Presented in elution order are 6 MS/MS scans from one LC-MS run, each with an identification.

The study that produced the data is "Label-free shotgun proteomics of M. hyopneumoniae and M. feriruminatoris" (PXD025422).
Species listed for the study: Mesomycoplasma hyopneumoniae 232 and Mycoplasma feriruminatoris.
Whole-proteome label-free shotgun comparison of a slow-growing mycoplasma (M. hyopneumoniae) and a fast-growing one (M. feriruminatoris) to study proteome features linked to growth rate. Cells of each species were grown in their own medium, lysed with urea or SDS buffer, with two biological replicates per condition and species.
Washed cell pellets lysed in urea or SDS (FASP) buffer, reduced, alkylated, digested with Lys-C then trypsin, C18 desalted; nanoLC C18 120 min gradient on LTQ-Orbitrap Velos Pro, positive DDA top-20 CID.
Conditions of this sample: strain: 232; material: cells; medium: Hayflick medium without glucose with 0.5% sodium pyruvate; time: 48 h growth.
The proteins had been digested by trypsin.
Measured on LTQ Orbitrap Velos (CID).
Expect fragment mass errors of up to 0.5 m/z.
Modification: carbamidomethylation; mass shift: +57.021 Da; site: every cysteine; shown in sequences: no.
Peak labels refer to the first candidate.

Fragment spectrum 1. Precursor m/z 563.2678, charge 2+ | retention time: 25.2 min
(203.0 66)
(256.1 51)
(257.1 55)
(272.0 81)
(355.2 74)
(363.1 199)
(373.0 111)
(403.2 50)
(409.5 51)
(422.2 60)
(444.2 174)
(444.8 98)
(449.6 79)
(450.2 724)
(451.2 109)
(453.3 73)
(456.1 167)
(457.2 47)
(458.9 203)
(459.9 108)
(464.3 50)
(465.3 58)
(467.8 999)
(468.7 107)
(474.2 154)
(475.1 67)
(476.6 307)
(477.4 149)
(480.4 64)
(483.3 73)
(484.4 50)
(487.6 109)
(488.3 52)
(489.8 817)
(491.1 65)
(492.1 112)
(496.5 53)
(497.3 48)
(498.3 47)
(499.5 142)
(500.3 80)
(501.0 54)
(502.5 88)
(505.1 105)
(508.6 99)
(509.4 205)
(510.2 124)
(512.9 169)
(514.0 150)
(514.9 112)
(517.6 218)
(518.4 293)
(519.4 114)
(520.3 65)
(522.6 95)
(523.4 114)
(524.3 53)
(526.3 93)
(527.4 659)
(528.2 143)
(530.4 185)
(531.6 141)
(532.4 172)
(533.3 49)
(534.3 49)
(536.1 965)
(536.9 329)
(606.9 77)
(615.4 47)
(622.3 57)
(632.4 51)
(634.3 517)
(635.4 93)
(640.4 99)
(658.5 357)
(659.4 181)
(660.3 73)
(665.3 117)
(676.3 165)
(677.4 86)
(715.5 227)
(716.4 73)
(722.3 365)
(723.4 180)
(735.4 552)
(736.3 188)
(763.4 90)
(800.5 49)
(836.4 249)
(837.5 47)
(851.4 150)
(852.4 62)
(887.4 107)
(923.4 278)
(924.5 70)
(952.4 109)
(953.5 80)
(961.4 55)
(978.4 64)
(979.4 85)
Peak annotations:
y_4: 450.2
y_7: 735.4
y_6: 634.3
y_9: 923.4
y_8: 836.4
y_3: 363.1
y_7 13C: 736.3
b_7: 676.3
b_5-H2O: 474.2
b_5: 492.1
b_4-H2O: 373.0
y_4 13C: 451.2
y_6 13C: 635.4
b_8: 763.4
b_7 13C: 677.4
b_10: 979.4
b_3-H2O: 272.0
y_9 13C: 924.5
b_2: 203.0
b_10-H2O: 961.4
y_8 13C: 837.5
Proposed peptide: N[+0.9840]SSTTAISSEK (95%)
Mods: deamidation on N1 | Theoretical neutral mass: 1124.5197 Da | Precursor error: +1.2 ppm | Matched intensity: 25% | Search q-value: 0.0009 | Organism: Mesomycoplasma hyopneumoniae

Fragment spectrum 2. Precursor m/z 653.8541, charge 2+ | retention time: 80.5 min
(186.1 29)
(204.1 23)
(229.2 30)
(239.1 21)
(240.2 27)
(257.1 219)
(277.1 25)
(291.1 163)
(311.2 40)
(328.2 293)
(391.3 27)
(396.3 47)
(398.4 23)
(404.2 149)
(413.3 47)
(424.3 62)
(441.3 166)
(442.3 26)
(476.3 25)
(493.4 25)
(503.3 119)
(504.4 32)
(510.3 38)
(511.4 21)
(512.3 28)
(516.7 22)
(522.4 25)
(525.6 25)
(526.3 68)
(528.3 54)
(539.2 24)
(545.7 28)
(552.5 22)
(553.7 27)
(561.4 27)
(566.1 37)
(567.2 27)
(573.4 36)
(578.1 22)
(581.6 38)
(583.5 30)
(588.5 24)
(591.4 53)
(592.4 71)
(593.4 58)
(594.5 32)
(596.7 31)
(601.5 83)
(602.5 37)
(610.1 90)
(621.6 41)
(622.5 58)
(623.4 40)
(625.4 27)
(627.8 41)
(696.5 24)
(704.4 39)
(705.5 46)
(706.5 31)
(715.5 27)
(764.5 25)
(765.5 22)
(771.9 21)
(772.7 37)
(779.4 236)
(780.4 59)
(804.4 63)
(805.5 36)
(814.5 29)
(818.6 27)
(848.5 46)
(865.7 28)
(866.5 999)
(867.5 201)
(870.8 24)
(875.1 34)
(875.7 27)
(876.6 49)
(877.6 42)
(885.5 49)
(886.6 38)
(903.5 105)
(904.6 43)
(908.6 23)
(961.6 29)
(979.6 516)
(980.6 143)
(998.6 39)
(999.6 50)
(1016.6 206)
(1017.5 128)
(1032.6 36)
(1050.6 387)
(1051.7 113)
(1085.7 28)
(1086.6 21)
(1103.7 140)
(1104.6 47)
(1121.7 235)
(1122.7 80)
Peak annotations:
y_8: 866.5
y_9: 979.6
y_10: 1050.6
b_4: 328.2
y_7: 779.4
y_11: 1121.7
b_3: 257.1
b_10: 1016.6
y_8 13C: 867.5
b_5: 441.3
y_3: 291.1
y_4: 404.2
y_9 13C: 980.6
b_11 or y_11-H2O: 1103.7
b_10 13C: 1017.5
y_5: 503.3
y_10 13C: 1051.7
b_9: 903.5
y_11 13C: 1122.7
b_8: 804.4
b_5-NH3: 424.3
y_7 13C: 780.4
b_6: 528.3
b_10-NH3: 999.6
b_9-H2O: 885.5
a_5: 413.3
y_8-H2O: 848.5
b_9 13C: 904.6
b_4-NH3: 311.2
b_10-H2O: 998.6
b_6-H2O: 510.3
b_8 13C: 805.5
y_10-H2O: 1032.6
y_5 13C: 504.4
a_3: 229.2
b_2: 186.1
y_9-H2O: 961.6
b_11-H2O: 1085.7
b_3-NH3: 240.2
b_5 13C: 442.3
y_2: 204.1
b_3-H2O: 239.1
Proposed peptide: NAAAISEFVLSGK (99%)
Mods: none | Theoretical neutral mass: 1305.6929 Da | Precursor error: +0.6 ppm | Matched intensity: 73% | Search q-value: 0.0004 | Organism: Mesomycoplasma hyopneumoniae

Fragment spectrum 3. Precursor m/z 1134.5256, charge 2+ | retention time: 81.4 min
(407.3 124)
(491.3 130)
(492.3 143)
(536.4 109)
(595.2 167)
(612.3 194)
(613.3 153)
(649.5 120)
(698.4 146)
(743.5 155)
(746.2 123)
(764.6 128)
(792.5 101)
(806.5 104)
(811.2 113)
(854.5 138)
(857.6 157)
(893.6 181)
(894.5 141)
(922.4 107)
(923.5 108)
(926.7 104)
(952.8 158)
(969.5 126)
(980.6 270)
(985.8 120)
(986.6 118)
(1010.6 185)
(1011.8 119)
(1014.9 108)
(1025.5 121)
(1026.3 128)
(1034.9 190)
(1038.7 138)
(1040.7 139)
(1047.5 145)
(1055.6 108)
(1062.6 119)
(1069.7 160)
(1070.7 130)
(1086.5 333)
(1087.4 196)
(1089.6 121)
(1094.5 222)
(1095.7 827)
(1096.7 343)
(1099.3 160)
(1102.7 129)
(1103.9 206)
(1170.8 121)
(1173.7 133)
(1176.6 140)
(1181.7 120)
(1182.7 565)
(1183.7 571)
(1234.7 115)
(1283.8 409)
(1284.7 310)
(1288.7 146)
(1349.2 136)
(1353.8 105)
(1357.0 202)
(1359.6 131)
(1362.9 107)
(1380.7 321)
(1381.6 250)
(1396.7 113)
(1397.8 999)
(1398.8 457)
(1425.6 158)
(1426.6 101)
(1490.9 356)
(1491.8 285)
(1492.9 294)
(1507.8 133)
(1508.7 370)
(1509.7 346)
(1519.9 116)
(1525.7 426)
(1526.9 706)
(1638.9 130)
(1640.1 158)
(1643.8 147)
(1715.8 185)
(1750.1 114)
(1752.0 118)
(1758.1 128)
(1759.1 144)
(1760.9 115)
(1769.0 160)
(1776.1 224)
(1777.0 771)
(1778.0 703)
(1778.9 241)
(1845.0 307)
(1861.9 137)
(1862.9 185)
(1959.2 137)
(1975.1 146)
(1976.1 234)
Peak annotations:
y_12: 1397.8
y_9: 1095.7
y_10: 1182.7
y_12 13C: 1398.8
y_13: 1525.7
y_11: 1283.8
y_9 13C: 1096.7
b_10: 1086.5
y_11 13C: 1284.7
y_8: 980.6
b_10 13C: 1087.4
b_6-H2O: 612.3
y_18²⁺: 1034.9
b_16-NH3: 1715.8
b_17 13C: 1862.9
y_7: 893.6
y_14 13C: 1640.1
b_7: 743.5
b_18: 1975.1
b_12: 1288.7
b_8-NH3: 854.5
b_17: 1861.9
y_13-H2O: 1507.8
b_11: 1173.7
y_14: 1638.9
y_6: 764.6
y_3: 407.3
y_5: 649.5
b_9: 985.8
y_4: 536.4
Proposed peptide: SINADEIQNTSN[+0.9840]SEDLEIFK (95%)
Mods: deamidation on N12 | Theoretical neutral mass: 2267.0441 Da | Precursor error: -3.3 ppm | Matched intensity: 37% | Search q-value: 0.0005 | Organism: Mesomycoplasma hyopneumoniae

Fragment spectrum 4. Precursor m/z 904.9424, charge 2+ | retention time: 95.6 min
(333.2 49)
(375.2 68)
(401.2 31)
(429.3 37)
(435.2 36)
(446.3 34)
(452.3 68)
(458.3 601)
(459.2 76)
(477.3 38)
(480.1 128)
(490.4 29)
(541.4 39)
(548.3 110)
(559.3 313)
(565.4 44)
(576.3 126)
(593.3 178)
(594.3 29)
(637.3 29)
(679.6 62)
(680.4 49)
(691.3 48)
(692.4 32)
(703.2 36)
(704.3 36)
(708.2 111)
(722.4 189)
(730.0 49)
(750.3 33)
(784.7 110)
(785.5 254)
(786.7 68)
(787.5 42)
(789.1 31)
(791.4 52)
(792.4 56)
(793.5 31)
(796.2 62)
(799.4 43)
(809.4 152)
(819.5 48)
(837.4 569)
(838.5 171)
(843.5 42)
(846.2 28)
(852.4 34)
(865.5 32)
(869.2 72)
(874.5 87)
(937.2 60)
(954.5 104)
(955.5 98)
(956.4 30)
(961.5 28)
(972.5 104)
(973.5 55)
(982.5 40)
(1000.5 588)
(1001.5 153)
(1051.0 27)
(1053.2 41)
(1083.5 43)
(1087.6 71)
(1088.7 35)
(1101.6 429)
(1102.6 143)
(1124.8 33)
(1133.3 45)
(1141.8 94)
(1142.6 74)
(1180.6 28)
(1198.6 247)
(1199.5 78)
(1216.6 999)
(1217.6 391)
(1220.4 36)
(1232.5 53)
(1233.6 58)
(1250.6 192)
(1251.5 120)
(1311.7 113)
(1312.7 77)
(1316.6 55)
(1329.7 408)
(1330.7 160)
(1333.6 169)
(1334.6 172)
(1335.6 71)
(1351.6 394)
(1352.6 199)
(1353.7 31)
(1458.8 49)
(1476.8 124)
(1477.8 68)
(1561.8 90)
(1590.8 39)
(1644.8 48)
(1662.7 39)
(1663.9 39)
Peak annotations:
y_10: 1216.6
y_4: 458.3
y_8: 1000.5
y_7: 837.4
y_9: 1101.6
y_11: 1329.7
b_11: 1351.6
y_10 13C: 1217.6
y_5: 559.3
y_10-H2O: 1198.6
b_11 13C: 1352.6
b_10: 1250.6
y_6: 722.4
b_5: 593.3
b_11-NH3: 1334.6
y_7 13C: 838.5
b_11-H2O: 1333.6
y_11 13C: 1330.7
y_8 13C: 1001.5
b_7: 809.4
y_9 13C: 1102.6
b_4: 480.1
b_5-NH3: 576.3
y_12: 1476.8
b_10 13C: 1251.5
y_11-H2O: 1311.7
b_6: 708.2
b_8-H2O: 954.5
b_8: 972.5
b_13: 1561.8
y_4 13C: 459.2
b_11-NH3 13C: 1335.6
b_9: 1087.6
a_4: 452.3
y_12 13C: 1477.8
b_7-NH3: 792.4
b_8 13C: 973.5
b_10-H2O: 1232.5
b_7-H2O: 791.4
b_3: 333.2
b_6-NH3: 691.3
b_14-H2O: 1644.8
y_7-H2O: 819.5
a_5: 565.4
y_9-H2O: 1083.5
y_8-H2O: 982.5
b_14: 1662.7
b_14 13C: 1663.9
y_5-H2O: 541.4
y_13: 1590.8
y_6-H2O: 704.3
b_9 13C: 1088.7
b_7-NH3 13C: 793.5
b_5 13C: 594.3
Proposed peptide: AFNFLDTYDYTPITK (99%)
Mods: none | Theoretical neutral mass: 1807.8669 Da | Precursor error: +1.9 ppm | Matched intensity: 78% | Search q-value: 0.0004 | Organism: Mesomycoplasma hyopneumoniae

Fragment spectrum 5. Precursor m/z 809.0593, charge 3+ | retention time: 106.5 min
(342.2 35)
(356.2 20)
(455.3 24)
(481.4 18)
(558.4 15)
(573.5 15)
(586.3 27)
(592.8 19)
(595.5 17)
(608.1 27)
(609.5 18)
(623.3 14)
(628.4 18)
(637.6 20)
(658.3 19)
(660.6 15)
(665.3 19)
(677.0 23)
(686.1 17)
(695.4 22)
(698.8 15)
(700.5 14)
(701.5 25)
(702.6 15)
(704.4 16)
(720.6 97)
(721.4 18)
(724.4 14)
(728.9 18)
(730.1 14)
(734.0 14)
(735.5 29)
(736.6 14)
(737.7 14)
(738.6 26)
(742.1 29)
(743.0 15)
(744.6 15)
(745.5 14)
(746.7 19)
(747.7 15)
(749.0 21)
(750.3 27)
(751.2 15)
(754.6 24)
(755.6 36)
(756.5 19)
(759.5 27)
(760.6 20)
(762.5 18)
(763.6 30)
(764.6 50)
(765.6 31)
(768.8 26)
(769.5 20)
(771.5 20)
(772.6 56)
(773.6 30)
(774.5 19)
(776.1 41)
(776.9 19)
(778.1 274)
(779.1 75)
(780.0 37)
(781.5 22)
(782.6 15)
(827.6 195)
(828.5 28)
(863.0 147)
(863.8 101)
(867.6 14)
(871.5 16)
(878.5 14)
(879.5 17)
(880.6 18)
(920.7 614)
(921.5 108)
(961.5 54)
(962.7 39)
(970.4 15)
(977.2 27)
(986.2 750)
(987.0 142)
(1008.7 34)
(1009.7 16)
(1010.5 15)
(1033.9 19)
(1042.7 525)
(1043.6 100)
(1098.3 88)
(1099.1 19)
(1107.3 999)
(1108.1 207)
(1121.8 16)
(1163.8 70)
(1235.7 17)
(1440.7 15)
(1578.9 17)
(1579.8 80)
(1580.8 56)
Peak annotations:
y_19²⁺: 1107.3
y_17²⁺: 986.2
y_16²⁺: 920.7
y_18²⁺: 1042.7
y_13²⁺: 778.1
y_14²⁺: 827.6
y_15²⁺: 863.0
y_12²⁺: 720.6
y_19-H2O²⁺: 1098.3
y_20²⁺: 1163.8
b_7: 772.6
y_8: 961.5
y_8 13C: 962.7
b_3: 342.2
b_7 13C: 773.6
y_6-H2O: 759.5
y_19³⁺: 738.6
b_6: 701.5
b_4: 455.3
b_7-H2O: 754.6
y_11²⁺: 677.0
b_6 13C: 702.6
Proposed peptide: VLELMDAVDSYIDSPVREMDK (99%)
Mods: none | Theoretical neutral mass: 2424.1553 Da | Precursor error: +0.3 ppm | Matched intensity: 64% | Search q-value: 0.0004 | Organism: Mesomycoplasma hyopneumoniae

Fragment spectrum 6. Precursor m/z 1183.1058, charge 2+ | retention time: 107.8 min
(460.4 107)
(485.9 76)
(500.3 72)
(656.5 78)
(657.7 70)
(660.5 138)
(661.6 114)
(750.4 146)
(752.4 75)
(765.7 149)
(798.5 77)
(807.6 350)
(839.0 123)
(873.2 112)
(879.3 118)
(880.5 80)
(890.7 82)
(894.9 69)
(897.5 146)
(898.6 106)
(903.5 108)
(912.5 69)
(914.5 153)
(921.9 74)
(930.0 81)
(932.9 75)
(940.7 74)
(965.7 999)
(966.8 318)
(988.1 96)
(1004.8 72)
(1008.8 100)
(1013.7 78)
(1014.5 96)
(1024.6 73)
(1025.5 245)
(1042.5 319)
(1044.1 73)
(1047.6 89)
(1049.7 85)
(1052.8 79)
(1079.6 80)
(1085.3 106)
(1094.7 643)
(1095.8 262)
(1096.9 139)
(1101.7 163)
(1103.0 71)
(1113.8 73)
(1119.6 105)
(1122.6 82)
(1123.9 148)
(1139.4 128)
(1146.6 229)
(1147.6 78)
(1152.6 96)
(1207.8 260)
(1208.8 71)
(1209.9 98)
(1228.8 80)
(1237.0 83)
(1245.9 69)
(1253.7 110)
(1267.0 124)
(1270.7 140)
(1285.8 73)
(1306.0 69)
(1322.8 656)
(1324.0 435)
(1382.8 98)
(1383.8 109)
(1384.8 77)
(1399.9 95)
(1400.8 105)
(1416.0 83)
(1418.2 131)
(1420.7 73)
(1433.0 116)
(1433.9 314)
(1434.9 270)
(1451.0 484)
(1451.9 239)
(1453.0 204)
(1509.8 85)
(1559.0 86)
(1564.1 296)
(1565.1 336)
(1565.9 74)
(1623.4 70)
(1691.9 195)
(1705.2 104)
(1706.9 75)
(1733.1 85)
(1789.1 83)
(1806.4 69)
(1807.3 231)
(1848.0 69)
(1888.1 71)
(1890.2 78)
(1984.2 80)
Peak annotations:
y_9: 965.7
y_12: 1322.8
y_10: 1094.7
y_13: 1451.0
y_12 13C: 1324.0
y_7: 807.6
b_9: 1042.5
y_9 13C: 966.8
y_13-NH3: 1433.9
y_13-NH3 13C: 1434.9
y_10 13C: 1095.8
y_11: 1207.8
b_9-NH3: 1025.5
y_13 13C: 1451.9
y_15: 1691.9
b_8: 914.5
b_8-NH3: 897.5
b_11: 1270.7
y_6: 660.5
b_11-NH3: 1253.7
y_16²⁺: 903.5
y_4: 460.4
b_8-NH3 13C: 898.6
b_12 13C: 1400.8
a_9: 1014.5
b_12: 1399.9
y_16-NH3: 1789.1
b_6-NH3: 656.5
b_9-H2O: 1024.6
y_11 13C: 1208.8
b_17-NH3: 1888.1
Proposed peptide: VENSENQLQDLEGTFSLISIK isolated at M+1 (99%)
Mods: none | Theoretical neutral mass: 2363.1856 Da | Matched intensity: 52% | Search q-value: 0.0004 | Organism: Mesomycoplasma hyopneumoniae